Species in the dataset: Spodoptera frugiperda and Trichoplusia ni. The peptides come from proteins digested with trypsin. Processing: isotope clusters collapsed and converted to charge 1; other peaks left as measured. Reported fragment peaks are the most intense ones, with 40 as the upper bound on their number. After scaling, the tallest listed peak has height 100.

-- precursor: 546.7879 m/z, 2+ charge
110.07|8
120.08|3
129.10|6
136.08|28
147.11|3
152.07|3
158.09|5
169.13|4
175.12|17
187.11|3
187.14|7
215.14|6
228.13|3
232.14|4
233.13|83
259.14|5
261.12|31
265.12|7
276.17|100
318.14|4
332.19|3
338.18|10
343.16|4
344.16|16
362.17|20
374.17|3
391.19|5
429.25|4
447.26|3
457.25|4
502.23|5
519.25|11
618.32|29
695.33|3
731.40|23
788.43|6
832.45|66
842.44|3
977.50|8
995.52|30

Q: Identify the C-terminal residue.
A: Arginine (R).

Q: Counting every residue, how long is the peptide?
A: It has 9 residues.

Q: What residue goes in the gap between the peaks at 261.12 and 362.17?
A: Between the peaks lies a gap of 101.05, matching threonine (T), for which the residue mass is 101.05.

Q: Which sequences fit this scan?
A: PYTIVQDTR, probability 0.90

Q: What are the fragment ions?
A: 136.08 is imm(Y) | 158.09 is y1-NH3 | 175.12 is y1 | 187.14 is int. TI-CO | 215.14 is int. TI | 228.13 is int. VQ | 233.13 is a2 | 259.14 is y2-NH3 | 261.12 is b2 | 265.12 is int. YT | 276.17 is y2 | 343.16 is int. VQD | 344.16 is b3-H2O | 362.17 is b3 | 374.17 is y3-NH3 | 391.19 is y3 | 457.25 is b4-H2O | 502.23 is y4-NH3 | 519.25 is y4 | 618.32 is y5 | 731.40 is y6 | 832.45 is y7 | 977.50 is y8-H2O | 995.52 is y8

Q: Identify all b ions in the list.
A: b2 and b3.